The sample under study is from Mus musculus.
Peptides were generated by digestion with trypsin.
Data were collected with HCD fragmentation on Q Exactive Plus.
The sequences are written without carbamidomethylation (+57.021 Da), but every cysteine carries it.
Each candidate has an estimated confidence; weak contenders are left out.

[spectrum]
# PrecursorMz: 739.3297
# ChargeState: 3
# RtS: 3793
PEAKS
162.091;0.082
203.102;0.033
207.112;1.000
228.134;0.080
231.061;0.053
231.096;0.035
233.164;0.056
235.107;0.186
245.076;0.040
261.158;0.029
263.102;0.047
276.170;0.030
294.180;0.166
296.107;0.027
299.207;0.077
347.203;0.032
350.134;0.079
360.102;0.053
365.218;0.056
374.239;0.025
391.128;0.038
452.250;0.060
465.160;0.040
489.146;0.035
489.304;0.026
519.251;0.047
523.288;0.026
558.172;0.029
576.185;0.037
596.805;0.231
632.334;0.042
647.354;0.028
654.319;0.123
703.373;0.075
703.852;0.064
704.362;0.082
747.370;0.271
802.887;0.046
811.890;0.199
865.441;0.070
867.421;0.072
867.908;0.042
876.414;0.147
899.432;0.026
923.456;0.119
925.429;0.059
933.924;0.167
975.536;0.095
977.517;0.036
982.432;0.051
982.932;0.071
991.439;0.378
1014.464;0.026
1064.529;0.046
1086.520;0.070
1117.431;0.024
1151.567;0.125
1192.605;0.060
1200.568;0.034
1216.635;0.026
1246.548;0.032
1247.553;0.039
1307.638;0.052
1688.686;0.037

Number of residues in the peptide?
A total of 21 residues.

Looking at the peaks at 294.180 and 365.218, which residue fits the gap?
Gap of 71.038 observed, consistent with residue mass 71.037 for alanine (A).

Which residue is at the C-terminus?
Lysine [K].

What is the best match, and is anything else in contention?
SFDDEESVDGNRPSSAASAFK
Certainty: 0.99

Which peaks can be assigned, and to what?
a2 207.112
internal DD 231.061
b2 235.107
internal DE 245.076
internal FD 263.102
y2-18 276.170
y2 294.180
b3 350.134
internal DDE 360.102
y3 365.218
y4 452.250
b4 465.160
internal DDEE 489.146
y5 523.288
y12^2 596.805
y13^2 654.319
y14^2 703.852
y15^2 747.370
y16-18^2 802.887
y16^2 811.890
y9 865.441
y17^2 876.414
y18^2 933.924
y19-18^2 982.432
y19-17^2 982.932
y19^2 991.439
y12 1192.605
y13 1307.638

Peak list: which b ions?
b2, b3 and b4.

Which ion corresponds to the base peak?
m/z 207.112: a2, the first 2 residues (SF), charge 1+, minus CO.